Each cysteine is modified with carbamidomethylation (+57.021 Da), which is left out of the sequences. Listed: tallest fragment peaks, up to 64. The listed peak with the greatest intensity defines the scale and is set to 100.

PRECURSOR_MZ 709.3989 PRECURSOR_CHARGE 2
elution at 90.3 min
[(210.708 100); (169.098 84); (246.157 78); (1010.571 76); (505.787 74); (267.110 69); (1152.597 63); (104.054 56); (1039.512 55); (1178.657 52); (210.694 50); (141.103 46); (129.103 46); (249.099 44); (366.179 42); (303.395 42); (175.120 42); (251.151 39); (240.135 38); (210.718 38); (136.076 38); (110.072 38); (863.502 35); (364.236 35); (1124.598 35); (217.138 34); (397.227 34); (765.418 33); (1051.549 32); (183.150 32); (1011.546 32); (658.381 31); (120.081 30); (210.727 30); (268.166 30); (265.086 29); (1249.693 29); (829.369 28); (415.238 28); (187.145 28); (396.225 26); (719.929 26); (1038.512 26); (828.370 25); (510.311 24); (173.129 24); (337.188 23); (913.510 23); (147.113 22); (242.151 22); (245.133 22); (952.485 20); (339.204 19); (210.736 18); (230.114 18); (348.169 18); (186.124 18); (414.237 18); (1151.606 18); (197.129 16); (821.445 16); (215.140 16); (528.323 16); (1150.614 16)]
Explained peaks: a2 (141.103) | b2 (169.098) | y1 (175.120) | b3 (240.135) | y2 (246.157) | b4 (337.188) | y9^2 (505.787) | y8 (913.510) | y9 (1010.571) | y11 (1178.657) | y12 (1249.693)
Match: APAPAPPTQILDAR
Probability correct: 0.99
Modified residues: none; Chemical formula: C63H104N18O19; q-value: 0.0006; Source protein: RT07901p (Dmel\CG13230, A1Z8F3); Position in protein: 22-35; Specificity: one end was not made by the enzyme; Residues the ladder does not order: A1-P2, P7-D12

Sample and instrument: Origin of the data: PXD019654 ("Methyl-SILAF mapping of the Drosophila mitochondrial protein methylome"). The sample originates from Drosophila melanogaster. Protease used: trypsin. Fragmented using HCD.